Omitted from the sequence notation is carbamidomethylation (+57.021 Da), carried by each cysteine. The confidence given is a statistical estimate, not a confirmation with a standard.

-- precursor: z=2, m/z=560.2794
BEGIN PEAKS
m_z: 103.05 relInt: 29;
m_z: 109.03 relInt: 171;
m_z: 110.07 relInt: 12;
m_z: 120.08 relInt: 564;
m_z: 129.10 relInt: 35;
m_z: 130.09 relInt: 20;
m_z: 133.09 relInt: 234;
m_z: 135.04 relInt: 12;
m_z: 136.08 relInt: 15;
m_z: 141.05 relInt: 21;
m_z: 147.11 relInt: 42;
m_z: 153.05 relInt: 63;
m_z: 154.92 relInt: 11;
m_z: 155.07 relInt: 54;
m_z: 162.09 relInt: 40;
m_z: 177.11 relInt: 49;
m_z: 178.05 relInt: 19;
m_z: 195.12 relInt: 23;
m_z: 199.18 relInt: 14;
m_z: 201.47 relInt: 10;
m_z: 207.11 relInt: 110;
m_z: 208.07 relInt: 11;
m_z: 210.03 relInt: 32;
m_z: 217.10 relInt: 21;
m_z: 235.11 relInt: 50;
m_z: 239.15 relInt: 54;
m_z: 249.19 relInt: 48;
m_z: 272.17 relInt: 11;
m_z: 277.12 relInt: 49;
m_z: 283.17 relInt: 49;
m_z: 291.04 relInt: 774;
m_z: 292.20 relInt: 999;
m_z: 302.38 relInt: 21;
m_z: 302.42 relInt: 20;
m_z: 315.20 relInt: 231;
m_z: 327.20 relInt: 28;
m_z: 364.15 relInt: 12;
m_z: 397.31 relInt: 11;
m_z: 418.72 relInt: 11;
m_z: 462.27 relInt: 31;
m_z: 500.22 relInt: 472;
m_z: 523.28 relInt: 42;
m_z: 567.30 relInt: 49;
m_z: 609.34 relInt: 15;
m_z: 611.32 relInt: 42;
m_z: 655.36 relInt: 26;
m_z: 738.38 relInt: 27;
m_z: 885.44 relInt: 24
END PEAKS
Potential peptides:
  FSFEFFPAK (prob. 99%)
Cleavages seen: 6 of 8
Neutral mass: 1118.544 Da
Residues whose order the peaks leave open: F1-S2, P7-A8
Identified fragments: 120.08 (imm(F)), 315.20 (y3+), 207.11 (a2+), 235.11 (b2+), 147.11 (y1+), 129.10 (y1-H2O+), 462.27 (y4+), 738.38 (y6+), 885.44 (y7+), 217.10 (b2-H2O+), 130.09 (y1-NH3+), 609.34 (y5+)

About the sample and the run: Enzyme: trypsin. Analysis was carried out on Orbitrap Fusion. Fragments with a clear isotope pattern were recalculated as singly charged ions.